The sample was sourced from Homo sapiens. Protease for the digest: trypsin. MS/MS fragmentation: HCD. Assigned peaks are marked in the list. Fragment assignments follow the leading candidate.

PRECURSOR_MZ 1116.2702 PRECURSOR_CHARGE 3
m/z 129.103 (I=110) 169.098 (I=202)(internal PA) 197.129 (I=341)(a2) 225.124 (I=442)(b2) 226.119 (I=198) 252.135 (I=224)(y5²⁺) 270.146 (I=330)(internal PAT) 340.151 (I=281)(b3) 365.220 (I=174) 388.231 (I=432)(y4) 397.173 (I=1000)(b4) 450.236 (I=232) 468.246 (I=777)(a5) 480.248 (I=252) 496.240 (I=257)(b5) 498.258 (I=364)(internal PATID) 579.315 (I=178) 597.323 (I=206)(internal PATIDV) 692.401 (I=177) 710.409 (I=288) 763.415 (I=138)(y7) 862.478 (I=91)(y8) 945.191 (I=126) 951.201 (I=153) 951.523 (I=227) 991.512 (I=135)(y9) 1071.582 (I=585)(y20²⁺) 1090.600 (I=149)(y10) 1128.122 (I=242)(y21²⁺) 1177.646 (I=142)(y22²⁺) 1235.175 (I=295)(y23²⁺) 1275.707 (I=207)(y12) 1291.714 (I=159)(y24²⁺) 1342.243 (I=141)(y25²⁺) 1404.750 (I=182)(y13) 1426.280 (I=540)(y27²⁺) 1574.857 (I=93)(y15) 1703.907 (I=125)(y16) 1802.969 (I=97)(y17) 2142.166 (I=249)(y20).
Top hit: (pyro)-QLDGVPATIDVLPEIVEAVEGKVEVFLDGGVR (confidence 0.99)
Mods: cyclisation to pyroglutamate on the N-terminus
Error: +5.4 ppm
Share of listed intensity explained: 80%
Bond coverage: 21 of 31
Species: Homo sapiens
Measured neutral mass: 3345.789 Da
Order taken from the database: Q1-L2, P6-A7, P13-I15, A18-V19, G21-K22, F26-L27, G29-R32